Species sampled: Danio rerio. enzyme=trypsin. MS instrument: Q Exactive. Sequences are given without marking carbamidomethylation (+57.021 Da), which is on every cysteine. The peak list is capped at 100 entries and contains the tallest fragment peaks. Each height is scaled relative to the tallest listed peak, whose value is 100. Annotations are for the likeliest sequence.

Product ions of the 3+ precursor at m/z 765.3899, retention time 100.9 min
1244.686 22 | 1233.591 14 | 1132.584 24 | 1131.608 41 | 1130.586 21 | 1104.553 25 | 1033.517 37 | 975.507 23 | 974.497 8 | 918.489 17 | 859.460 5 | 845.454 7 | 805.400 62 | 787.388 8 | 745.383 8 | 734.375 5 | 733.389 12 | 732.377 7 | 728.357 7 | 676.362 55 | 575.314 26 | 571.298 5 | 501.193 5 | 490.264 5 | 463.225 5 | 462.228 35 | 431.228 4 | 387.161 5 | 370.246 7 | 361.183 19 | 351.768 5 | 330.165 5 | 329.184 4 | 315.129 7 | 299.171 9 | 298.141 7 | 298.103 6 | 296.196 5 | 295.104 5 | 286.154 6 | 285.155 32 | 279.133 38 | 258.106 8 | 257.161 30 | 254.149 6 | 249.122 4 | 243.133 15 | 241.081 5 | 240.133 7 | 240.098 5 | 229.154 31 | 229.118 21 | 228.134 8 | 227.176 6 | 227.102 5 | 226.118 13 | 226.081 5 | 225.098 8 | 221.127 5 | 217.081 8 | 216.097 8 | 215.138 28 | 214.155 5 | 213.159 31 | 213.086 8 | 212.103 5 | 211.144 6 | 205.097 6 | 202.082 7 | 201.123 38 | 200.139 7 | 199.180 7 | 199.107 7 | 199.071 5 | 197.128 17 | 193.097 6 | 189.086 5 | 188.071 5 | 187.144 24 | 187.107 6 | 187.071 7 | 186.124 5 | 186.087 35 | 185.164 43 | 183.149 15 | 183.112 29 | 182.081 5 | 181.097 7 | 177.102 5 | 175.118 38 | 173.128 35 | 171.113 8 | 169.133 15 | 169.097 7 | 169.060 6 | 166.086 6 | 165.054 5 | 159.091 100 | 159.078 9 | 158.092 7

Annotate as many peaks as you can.
175.118 = y1 +R, 361.183 = y3 +GE, 181.097 = y3 2+, 462.228 = y4 +T, 575.314 = y5 +L, 676.362 = y6 +T, 805.400 = y7 +E, 918.489 = y8 +I, 1033.517 = y9 +D, 1104.553 = y10 +A, 1233.591 = y11 +E, 213.159 = b2 +VL, 158.092 = y1-NH3, 286.154 = y2-H2O, 787.388 = y7-H2O, 296.196 = b3-H2O, 745.383 = b7-H2O, 859.460 = b8-NH3, 185.164 = a2, 299.171 = int IGQ, 315.129 = int GQE, 329.184 = int LTN

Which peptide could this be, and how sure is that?
VLTNSFTIGQEADIETLTGER
ID confidence: 99%

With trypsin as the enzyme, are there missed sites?
Zero.

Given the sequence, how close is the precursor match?
The computed m/z is 765.3885; the error is therefore +1.8 ppm.

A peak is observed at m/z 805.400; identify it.
m/z 805.400, ion y7, the last 7 residues (ETLTGER), charge 1+.

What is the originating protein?
Fatty acid binding protein 1-B.1 (fabp1b.1, Q4VBT1), residues 58 to 78.